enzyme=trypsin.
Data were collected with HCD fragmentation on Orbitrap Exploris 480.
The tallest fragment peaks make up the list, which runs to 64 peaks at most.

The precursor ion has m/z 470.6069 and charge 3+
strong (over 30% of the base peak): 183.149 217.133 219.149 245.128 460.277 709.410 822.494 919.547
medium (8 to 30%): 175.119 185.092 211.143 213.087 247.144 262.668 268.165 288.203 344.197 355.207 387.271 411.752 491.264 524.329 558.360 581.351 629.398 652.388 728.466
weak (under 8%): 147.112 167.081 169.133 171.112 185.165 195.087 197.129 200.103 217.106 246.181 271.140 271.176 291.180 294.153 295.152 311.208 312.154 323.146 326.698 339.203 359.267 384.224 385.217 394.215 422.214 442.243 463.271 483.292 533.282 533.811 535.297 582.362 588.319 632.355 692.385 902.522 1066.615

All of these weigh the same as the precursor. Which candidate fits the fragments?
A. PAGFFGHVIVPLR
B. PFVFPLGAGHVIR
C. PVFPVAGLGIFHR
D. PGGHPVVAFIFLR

Option B, PFVFPLGAGHVIR. b and y ions that find a matching peak: 2 for A, 21 for B, 5 for C and 2 for D.

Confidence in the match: 99%
Annotation:
y1: 175.119
y2: 288.203
y3: 387.271
y4: 524.329
y4++: 262.668
y5: 581.351
y5++: 291.180
y6: 652.388
y6++: 326.698
y7: 709.410
y7++: 355.207
y8: 822.494
y8++: 411.752
y9: 919.547
y9++: 460.277
y10: 1066.615
y10++: 533.811
b2: 245.128
b3: 344.197
b4: 491.264
b5: 588.319
y2-NH3: 271.176
y7-NH3: 692.385
y9-NH3: 902.522
a2: 217.133
a4: 463.271
internal-LG: 171.112
internal-PL-CO: 183.149
internal-GH: 195.087
internal-PL: 211.143
internal-FV-CO: 219.149
internal-FV: 247.144
internal-PLG: 268.165
internal-GHV: 294.153
internal-GAGH: 323.146
internal-PLGA: 339.203
internal-FVF: 394.215
internal-PLGAGH: 533.282